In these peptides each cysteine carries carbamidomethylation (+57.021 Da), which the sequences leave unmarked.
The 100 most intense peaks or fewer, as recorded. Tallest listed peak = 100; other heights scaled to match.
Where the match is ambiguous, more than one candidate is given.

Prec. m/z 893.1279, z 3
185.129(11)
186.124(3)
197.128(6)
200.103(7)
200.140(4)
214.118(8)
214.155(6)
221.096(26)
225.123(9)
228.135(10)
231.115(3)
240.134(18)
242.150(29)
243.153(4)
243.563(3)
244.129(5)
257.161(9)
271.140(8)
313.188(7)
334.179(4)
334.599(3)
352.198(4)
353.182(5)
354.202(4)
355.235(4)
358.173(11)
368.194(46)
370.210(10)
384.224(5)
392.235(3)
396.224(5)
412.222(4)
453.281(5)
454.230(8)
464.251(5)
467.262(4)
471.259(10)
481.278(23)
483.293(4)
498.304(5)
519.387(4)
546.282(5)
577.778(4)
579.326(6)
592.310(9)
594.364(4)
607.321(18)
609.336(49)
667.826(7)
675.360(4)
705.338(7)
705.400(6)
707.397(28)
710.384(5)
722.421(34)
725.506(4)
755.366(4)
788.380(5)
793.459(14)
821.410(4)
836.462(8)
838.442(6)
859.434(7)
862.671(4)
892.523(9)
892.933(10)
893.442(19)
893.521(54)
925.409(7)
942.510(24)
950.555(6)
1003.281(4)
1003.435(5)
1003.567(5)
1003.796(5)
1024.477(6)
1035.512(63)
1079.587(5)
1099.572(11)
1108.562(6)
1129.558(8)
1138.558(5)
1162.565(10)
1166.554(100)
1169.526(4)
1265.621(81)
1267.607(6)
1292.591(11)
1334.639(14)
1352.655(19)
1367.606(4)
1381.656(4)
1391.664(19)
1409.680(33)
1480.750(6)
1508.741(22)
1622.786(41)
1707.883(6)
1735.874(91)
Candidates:
1. LQVEHPTTEMVSGVNLPAAQLQIAM 99%
Modifications: none
Precursor error: +0.1 ppm
Cleavages seen: 12 of 24
Source protein: Acetyl-CoA carboxylase (ACC1, Q00955)
Species: Saccharomyces cerevisiae
Precursor neutral mass: 2676.362 Da
What each peak is:
221.096  y2
334.179  y3
942.510  y9
242.150  b2
607.321  b5
1035.512  b9
1166.554  b10
1265.621  b11
1352.655  b12
1409.680  b13
705.338  b13++
1508.741  b14
1622.786  b15
1735.874  b16
225.123  b2-NH3
1334.639  b12-H2O
667.826  b12-H2O++
1391.664  b13-H2O
859.434  b16-H2O++
1099.572  b21-H2O++
214.155  a2
579.326  a5
1138.558  a10
1480.750  a14
1707.883  a16
185.129  int. IA
186.124  int. VN-CO
200.103  int. AQ
200.140  int. QV-CO
214.118  int. VN
228.135  int. QV
231.115  int. MV
240.134  int. PAA
244.129  int. VSG
271.140  int. GVN
313.188  int. AQL
355.235  int. LQI
358.173  int. SGVN
368.194  int. PAAQ
370.210  int. QLQ
384.224  int. GVNL
396.224  int. NLPA
481.278  int. PAAQL
483.293  int. QLQI
609.336  int. PAAQLQ
243.153  b2 isotope

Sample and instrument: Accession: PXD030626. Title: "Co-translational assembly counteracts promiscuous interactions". Source organism: Saccharomyces cerevisiae. Strep-Tactin affinity pull-down eluates reduced (TCEP), alkylated (IAA), S-trap tryptic digestion, OASIS desalting; nano-LC C18 (50 cm) 90 min gradient, data-dependent HCD on Orbitrap Fusion Lumos. Experimental condition: material: affinity pull-down eluate. The peptides come from proteins digested with trypsin. Instrument = Orbitrap Fusion Lumos. Processing: isotope clusters collapsed and converted to charge 1; other peaks left as measured.